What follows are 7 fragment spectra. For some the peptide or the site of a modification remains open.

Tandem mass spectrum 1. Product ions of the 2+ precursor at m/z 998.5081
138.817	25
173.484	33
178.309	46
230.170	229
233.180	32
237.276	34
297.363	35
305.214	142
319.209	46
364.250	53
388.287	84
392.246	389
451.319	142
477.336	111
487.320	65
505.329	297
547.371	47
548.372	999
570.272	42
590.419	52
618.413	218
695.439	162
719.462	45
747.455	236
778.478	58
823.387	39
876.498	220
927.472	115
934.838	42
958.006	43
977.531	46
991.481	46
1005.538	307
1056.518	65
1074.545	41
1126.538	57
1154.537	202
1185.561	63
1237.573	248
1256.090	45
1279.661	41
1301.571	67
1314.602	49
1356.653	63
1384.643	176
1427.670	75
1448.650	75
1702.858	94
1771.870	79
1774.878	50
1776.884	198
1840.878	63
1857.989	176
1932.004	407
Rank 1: [+304.2071]-SILEEEC[+45.9877]M[+15.9949]FPK[+304.2071]
Certainty: 90%
What each peak is:
y2+ 548.372
b1+ 392.246
b6+ 1005.538
b2+ 505.329
b8-CH4SO+ 1237.573
b4+ 747.455
b5+ 876.498
b3+ 618.413
b7+ 1154.537
b9-CH4SO+ 1384.643
y3+ 695.439
tag ion 305.214
y1+ 451.319
y5-CH4SO+ 927.472
a2+ 477.336
b9+ 1448.650
b8+ 1301.571
b2-H2O+ 487.320
y6-CH4SO+ 1056.518
y7-CH4SO+ 1185.561
y4-CH4SO+ 778.478
a7+ 1126.538
a1+ 364.250
a3+ 590.419
y8-CH4SO+ 1314.602
a4+ 719.462

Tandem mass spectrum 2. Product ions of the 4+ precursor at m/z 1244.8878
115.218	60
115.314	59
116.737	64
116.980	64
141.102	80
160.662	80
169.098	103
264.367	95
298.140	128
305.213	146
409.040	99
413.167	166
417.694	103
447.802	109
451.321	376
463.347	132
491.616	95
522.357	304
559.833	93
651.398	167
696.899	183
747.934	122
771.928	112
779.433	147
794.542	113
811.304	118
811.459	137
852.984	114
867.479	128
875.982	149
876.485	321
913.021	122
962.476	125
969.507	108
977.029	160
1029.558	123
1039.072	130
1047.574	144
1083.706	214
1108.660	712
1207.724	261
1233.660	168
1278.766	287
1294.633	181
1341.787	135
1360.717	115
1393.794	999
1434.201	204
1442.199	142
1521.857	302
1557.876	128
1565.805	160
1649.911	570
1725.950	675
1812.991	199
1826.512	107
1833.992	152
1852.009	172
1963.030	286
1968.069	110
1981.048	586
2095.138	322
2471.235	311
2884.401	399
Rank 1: (tmtpro)-GK(tmtpro)QADVADQQTTELPAEN(deam)GETENQSPASEEEK(tmtpro)EAK(tmtpro)
Certainty: 80%
Other candidates: (tmtpro)-GK(tmtpro)QADVADQQTTELPAENGETEN(deam)QSPASEEEK(tmtpro)EAK(tmtpro) (confidence 5%); other (confidence 15%)
Taxon: Mus musculus
What each peak is (top candidate):
b8+ 1393.794
b5+ 1108.660
y10+ 1725.950
b13+ 1981.048
b10+ 1649.911
y1+ 451.321
y17+ 2471.235
y2+ 522.357
b9+ 1521.857
b7+ 1278.766
b13-H2O+ 1963.030
b6+ 1207.724
y4+ 1083.706
y11+ 1812.991
b12+ 1852.009
y3+ 651.398
internal PAEN(deam) 413.167
b12-H2O+ 1833.992
b11++ 875.982
y8++ 779.433
tag ion 305.213
b14++ 1047.574
y21++ 1442.199
y6+ 1341.787
b11-NH3++ 867.479
internal PAE 298.140
y8+ 1557.876
b2+ 794.542
internal PA 169.098
internal PA-CO 141.102

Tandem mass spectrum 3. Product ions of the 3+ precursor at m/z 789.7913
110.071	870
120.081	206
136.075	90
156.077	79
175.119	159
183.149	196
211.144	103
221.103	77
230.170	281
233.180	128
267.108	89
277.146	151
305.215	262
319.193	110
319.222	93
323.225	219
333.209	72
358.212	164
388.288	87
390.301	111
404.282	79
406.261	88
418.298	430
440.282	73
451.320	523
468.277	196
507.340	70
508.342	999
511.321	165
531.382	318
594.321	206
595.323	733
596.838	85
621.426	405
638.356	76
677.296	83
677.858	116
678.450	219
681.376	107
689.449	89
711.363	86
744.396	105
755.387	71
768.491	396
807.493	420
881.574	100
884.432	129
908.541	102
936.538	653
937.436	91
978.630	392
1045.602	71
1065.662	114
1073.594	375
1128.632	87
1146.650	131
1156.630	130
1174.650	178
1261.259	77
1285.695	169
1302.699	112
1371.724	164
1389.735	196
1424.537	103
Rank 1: (tmtpro)-IIFEEHTQSPIFLGK(tmtpro)
Certainty: 99%
Calculated monoisotopic mass: 2366.3495 Da | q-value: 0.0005 | Taxon: Mus musculus
What each peak is:
y2+ 508.342
H immonium 110.071
b5+ 936.538
y1+ 451.320
b1+ 418.298
b4+ 807.493
y3+ 621.426
y4+ 768.491
y6+ 978.630
b6+ 1073.594
b2+ 531.382
tag ion 305.215
b3+ 678.450
F immonium 120.081
internal PI-CO 183.149
b9+ 1389.735
b7+ 1174.650
b9-H2O+ 1371.724
internal PIF 358.212
a7+ 1146.650
b7-H2O+ 1156.630
y7+ 1065.662
b8+ 1302.699
a1+ 390.301
internal PI 211.144
a5+ 908.541
y5+ 881.574
internal EH 267.108
a6+ 1045.602

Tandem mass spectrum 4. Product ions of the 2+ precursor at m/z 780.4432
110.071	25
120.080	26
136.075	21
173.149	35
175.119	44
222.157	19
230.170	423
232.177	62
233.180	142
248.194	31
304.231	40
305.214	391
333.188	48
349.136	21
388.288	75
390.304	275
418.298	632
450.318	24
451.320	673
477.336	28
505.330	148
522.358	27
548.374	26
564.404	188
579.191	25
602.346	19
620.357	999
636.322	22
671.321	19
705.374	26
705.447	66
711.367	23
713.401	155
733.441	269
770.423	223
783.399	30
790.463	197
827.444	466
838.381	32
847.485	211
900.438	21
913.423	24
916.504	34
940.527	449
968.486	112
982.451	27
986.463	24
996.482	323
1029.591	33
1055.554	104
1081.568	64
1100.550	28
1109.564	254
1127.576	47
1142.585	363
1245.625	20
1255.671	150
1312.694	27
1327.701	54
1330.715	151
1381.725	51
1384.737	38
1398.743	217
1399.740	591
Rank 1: [+304.2071]-LSDLGGC[+45.9877]IK[+304.2071]
Certainty: 90%
Taxon: Mus musculus
What each peak is:
b3+ 620.357
y1+ 451.320
b1+ 418.298
y5+ 827.444
y6+ 940.527
tag ion 305.214
y8+ 1142.585
b7+ 996.482
a1+ 390.304
b4+ 733.441
b8+ 1109.564
y4+ 770.423
b6+ 847.485
b5+ 790.463
y2+ 564.404
y3+ 713.401
b2+ 505.330
a7+ 968.486
y7+ 1055.554
a4+ 705.447
a8+ 1081.568
a2+ 477.336
b3-H2O+ 602.346

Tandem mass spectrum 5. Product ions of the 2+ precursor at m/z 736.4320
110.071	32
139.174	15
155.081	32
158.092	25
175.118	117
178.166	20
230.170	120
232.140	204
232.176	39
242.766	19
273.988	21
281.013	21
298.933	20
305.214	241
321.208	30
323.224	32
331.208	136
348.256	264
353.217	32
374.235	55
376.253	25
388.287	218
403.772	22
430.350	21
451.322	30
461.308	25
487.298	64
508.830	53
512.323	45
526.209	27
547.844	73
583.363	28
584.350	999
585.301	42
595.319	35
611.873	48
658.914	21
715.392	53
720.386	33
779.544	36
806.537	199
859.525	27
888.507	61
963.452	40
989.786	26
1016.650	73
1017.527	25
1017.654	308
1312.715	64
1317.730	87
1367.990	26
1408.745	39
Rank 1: [+304.2071]-C[+45.9877]K[+304.2071]PGVVGR with an M+2 precursor
Certainty: 60%
Other candidates: other (confidence 40%)
What each peak is:
y6+ 584.350
y7+ iso1 1017.654
tag ion 305.214
y2+ 232.140
y3+ 331.208
y1+ 175.118
y7+ 1016.650
y5+ 487.298
y7++ 508.830
internal PGVV 353.217
y1-NH3+ 158.092

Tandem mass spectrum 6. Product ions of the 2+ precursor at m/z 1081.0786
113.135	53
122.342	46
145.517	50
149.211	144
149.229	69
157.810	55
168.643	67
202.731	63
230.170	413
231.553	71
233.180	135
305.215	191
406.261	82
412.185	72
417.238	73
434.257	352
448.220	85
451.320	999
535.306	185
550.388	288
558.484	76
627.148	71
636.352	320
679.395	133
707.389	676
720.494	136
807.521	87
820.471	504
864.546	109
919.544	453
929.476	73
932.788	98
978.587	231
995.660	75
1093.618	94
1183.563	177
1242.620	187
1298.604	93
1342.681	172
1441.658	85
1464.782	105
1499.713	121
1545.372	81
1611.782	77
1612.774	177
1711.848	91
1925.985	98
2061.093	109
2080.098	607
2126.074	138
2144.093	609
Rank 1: [+304.2071]-ETTALVC[+45.9877]DNGSGLVK[+304.2071]
Certainty: 90%
What each peak is:
y1+ 451.320
b4+ 707.389
b5+ 820.471
b6+ 919.544
b1+ 434.257
b3+ 636.352
y2+ 550.388
y7+ 978.587
tag ion 305.215
y9+ 1242.620
b2+ 535.306
b8+ 1183.563
y4+ 720.494
a4+ 679.395
y6+ 864.546
y8+ 1093.618
y5+ 807.521
b11+ 1441.658
a1+ 406.261
b13+ 1611.782

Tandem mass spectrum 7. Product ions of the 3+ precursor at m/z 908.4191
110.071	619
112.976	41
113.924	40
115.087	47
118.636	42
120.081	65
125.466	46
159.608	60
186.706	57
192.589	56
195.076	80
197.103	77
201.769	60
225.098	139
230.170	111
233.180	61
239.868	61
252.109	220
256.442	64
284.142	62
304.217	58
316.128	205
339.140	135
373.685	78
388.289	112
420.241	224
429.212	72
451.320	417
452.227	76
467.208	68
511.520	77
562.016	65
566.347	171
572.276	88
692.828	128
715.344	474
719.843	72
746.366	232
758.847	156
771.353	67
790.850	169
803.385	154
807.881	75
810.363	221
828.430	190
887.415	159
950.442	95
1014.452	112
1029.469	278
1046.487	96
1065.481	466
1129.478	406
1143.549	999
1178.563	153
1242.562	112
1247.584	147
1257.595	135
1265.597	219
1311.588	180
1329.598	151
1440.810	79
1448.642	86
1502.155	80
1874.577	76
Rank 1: [+304.2071]-DM[+15.9949]QDGFDISHNPW[+31.9898]IC[+45.9877]DK[+304.2071]
Certainty: 40%
Other candidates: other (confidence 60%)
What each peak is:
y6+ 1143.549
H immonium 110.071
y3+ 715.344
b7-CH4SO+ 1065.481
y1+ 451.320
b7+ 1129.478
y5-NH3+ 1029.469
b4-CH4SO+ 746.366
b1+ 420.241
b4+ 810.363
internal HN 252.109
b9-CH4SO+ 1265.597
internal PW[+31.9898] 316.128
y4+ 828.430
b9-H2O+ 1311.588
y2+ 566.347
b11++ 790.850
b5-CH4SO+ 803.385
b8-CH4SO+ 1178.563
b9+ 1329.598
internal SH 225.098
internal SHN 339.140
y7+ 1257.595
b6+ 1014.452
b8+ 1242.562
y5+ 1046.487
y6++ 572.276
b10-H2O+ 1448.642
internal SH-CO 197.103
internal ISHN 452.227
internal PW[+31.9898]I 429.212
F immonium 120.081

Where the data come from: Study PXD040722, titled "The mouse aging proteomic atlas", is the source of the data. The biological material was derived from Mus musculus. Enzyme used for proteolysis: trypsin. Spectra were acquired on Orbitrap Fusion Lumos.